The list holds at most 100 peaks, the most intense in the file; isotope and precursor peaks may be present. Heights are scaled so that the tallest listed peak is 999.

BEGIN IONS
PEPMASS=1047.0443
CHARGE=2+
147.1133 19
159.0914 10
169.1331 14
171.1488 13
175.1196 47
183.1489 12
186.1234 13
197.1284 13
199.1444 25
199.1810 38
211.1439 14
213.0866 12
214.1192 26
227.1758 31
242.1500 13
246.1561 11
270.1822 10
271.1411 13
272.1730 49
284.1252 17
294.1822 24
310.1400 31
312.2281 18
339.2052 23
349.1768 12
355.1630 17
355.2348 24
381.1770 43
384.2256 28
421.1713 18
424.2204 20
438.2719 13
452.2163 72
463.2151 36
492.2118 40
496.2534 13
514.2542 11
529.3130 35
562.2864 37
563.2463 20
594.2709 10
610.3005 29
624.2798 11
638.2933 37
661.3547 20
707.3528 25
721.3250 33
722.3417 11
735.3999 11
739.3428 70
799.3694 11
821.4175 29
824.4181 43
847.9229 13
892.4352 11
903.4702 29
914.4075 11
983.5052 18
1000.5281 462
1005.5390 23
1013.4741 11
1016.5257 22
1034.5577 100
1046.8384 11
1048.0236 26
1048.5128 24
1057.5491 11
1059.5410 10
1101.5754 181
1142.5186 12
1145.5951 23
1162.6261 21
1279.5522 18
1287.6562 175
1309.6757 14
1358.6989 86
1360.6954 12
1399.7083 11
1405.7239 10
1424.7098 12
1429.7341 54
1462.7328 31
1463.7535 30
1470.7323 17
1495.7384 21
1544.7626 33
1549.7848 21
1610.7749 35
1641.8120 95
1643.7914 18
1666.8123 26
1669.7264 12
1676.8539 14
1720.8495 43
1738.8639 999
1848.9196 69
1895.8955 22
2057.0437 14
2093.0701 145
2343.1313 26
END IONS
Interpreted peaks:
159.0914,immonium W
169.1331,int(PV-CO)
175.1196,y1
197.1284,int(PV)
199.1810,a2
213.0866,int(PD)
227.1758,b2
242.1500,int(LQ)
246.1561,y2
284.1252,int(PDA)
294.1822,int(PPV)
310.1400,int(PPD)
339.2052,int(LQP)
355.1630,int(PDAA)
355.2348,b3
381.1770,int(PPDA)
452.2163,int(PPDAA)
594.2709,y5
638.2933,int(PPDAAW)
707.3528,y6
735.3999,b7
821.4175,y15(2+)
903.4702,y8
983.5052,y9-NH3
1000.5281,y9
1101.5754,y10
1287.6562,b12
1358.6989,y12
1429.7341,y13
1544.7626,y14
1641.8120,y15
1720.8495,y16-H2O
1738.8639,y16
1848.9196,y17-H2O
Peptide: LLQPPDAAWTPPVLTC(+57.02)SAR (secure, 99%)
Mods: carbamidomethylation on C16; Backbone bonds with an ion: 14 of 18; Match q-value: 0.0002; Protein's organism: Streptomyces rimosus; Measured neutral mass: 2092.074 Da; Order not shown by the fragments: A8-W9, T15-S17

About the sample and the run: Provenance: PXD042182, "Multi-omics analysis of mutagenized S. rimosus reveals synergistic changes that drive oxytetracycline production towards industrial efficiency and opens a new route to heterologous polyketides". Source species: Streptomyces rimosus subsp. rimosus. Sample details: material: cells. Enzyme: trypsin. Acquisition instrument: Q Exactive HF. These are deconvoluted peaks, so an ion of higher charge, the precursor included, can appear at its 1+ m/z.